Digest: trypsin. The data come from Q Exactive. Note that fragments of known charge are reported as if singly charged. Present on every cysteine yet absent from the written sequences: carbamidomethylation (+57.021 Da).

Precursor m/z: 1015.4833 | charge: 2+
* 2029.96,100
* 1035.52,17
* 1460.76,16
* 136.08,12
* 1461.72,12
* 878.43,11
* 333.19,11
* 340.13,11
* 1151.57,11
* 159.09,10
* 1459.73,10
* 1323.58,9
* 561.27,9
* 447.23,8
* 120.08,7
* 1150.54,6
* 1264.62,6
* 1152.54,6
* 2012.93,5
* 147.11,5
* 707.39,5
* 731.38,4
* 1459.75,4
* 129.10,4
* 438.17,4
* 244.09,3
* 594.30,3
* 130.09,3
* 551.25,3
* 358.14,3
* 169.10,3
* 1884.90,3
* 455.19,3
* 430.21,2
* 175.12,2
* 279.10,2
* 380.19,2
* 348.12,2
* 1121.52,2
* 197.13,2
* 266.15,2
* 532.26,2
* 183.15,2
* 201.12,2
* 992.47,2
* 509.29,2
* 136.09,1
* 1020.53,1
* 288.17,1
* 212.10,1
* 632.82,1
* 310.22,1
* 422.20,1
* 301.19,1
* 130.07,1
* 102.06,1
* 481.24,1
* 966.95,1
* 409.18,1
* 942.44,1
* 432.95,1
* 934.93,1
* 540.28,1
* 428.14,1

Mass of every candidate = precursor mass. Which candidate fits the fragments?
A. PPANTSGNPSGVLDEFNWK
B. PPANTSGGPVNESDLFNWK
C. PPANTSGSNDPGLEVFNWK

Final answer: B, PPANTSGGPVNESDLFNWK.

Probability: 0.99
Peak labels: precursor at 2029.96, b10 at 878.43, y2 at 333.19, immonium W at 159.09, b14 at 1323.58, y3 at 447.23, immonium F at 120.08, y9 at 1152.54, y1 at 147.11, y5 at 707.39, y1-H2O at 129.10, y4 at 594.30, y1-NH3 at 130.09, b6-NH3 at 551.25, y3-NH3 at 430.21, b4 at 380.19, b12 at 1121.52, b3 at 266.15, b11 at 992.47, internal GGP at 212.10, immonium E at 102.06, b5 at 481.24, y18^2 at 966.95